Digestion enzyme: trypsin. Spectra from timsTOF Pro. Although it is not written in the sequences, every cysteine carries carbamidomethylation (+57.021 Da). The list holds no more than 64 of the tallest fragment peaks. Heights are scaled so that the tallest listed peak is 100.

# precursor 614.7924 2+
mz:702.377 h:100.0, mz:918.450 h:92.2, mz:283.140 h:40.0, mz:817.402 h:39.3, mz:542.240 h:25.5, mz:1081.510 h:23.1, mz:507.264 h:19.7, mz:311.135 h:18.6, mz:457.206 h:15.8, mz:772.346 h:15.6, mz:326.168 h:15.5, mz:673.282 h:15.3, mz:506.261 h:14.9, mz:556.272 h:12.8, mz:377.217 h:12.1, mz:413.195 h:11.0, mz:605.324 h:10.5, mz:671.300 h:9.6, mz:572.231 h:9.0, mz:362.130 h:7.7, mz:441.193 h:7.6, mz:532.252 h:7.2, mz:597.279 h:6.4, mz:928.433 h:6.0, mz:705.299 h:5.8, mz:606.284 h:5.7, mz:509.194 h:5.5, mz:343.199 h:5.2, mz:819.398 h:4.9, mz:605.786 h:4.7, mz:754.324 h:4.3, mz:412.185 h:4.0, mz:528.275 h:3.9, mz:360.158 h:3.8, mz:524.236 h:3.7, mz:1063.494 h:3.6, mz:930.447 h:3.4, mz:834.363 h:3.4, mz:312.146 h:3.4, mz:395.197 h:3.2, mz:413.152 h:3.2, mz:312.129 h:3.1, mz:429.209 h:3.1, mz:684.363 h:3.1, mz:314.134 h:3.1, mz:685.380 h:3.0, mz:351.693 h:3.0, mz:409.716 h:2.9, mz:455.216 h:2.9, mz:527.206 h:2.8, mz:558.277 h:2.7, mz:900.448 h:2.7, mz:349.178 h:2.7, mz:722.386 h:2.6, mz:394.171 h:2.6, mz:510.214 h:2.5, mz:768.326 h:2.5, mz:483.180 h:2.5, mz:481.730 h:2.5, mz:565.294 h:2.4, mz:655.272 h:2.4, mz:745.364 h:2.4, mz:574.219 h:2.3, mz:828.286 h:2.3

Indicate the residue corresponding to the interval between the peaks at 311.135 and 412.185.
The two peaks differ by 101.050; this matches threonine (T), residue mass 101.048.

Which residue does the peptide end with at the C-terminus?
Lysine [K].

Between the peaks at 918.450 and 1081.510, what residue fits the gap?
It works out to 163.060, which fits tyrosine (Y) (residue mass 163.063).

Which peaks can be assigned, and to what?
{"377.22": "y3 +MVK", "506.26": "y4 +E", "605.32": "y5 +V", "702.38": "y6 +P", "351.69": "y6^2+", "817.40": "y7 +D", "918.45": "y8 +T", "1081.51": "y9 +Y", "311.14": "b2 +FY", "412.19": "b3 +T", "527.21": "b4 +D", "684.36": "y6-H2O", "1063.49": "y9-H2O", "532.25": "y9-H2O^2+", "394.17": "b3-H2O", "509.19": "b4-H2O", "834.36": "b7-H2O", "283.14": "a2", "605.79": "parent-H2O^2+", "606.28": "parent-NH3^2+", "326.17": "int PVE", "413.20": "int TDPV", "441.19": "int DPVE", "457.21": "int PVEM", "556.27": "int PVEMV"}

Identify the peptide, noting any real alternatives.
1. FYTDPVEMVK (confidence 0.99)